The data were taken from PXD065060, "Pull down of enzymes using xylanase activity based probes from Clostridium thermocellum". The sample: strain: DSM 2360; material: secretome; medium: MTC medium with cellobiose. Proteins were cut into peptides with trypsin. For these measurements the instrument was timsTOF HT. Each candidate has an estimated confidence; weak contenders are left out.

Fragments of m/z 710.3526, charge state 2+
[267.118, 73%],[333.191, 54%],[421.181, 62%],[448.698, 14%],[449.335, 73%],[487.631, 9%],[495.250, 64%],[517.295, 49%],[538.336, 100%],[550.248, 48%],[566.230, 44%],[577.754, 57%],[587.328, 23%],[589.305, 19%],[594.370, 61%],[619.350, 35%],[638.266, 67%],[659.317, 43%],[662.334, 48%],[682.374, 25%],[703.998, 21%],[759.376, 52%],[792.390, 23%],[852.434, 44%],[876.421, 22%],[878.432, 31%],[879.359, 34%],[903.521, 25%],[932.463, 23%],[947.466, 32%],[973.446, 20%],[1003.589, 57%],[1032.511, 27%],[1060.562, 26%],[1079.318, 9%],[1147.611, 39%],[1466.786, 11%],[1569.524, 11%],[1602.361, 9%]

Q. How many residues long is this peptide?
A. 12 amino acid residues.

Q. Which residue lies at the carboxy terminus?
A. Arginine (R)

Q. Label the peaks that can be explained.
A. 421.181 is y3 | 587.328 is y10++ | 659.317 is b6 | 662.334 is y5 | 876.421 is y7 | 947.466 is y8 | 1060.562 is y9

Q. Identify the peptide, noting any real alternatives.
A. DMIIADVLQMDR
How sure: 99%

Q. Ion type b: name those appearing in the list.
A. b6.